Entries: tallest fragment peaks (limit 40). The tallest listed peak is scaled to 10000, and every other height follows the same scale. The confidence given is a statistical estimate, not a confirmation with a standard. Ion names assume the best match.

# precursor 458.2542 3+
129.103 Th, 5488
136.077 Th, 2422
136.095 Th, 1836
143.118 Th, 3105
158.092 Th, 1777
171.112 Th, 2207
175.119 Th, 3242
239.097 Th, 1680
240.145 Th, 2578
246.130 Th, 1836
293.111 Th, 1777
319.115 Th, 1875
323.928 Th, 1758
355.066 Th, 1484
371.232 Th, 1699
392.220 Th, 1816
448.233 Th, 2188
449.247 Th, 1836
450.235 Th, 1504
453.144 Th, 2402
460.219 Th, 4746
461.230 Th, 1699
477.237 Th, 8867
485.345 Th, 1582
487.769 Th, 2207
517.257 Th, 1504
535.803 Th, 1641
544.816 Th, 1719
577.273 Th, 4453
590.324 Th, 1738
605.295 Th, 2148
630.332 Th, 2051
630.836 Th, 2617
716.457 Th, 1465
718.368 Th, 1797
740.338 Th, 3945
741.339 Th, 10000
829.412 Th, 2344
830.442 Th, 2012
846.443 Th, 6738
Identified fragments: {"y4": 477.237, "y7": 846.443, "y4-17": 460.219, "y1": 175.119, "a2": 143.118, "y11(2+) iso1": 630.836, "y7-17": 829.412, "b2": 171.112, "y8(2+)": 487.769, "y11(2+)": 630.332, "b7(2+)": 392.220, "y6": 718.368, "y1-17": 158.092, "y5": 590.324, "y9-17(2+)": 535.803}
Possible identities:
  LGDLKQQLNSTR [very strong, 99%]
Modifications: none; Mass error: -4.6 ppm; Matched intensity: 43%; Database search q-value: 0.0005; Protein match: Uncharacterized protein (CHLRE_06g259100v5, A0A2K3DMK6); Location: 1019-1030; Protein's organism: Chlamydomonas reinhardtii; Order taken from the database: D3-L4, N9-T11

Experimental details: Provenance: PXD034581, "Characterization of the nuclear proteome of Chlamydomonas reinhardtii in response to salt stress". Material from Chlamydomonas reinhardtii was analysed. Sample details: strain: CC-503 cw92 mt+; material: cells; extract: nuclear proteins; medium: TAP medium; time: 24 h. Peptides were produced with trypsin as the protease. The experiment used maXis as its mass spectrometer.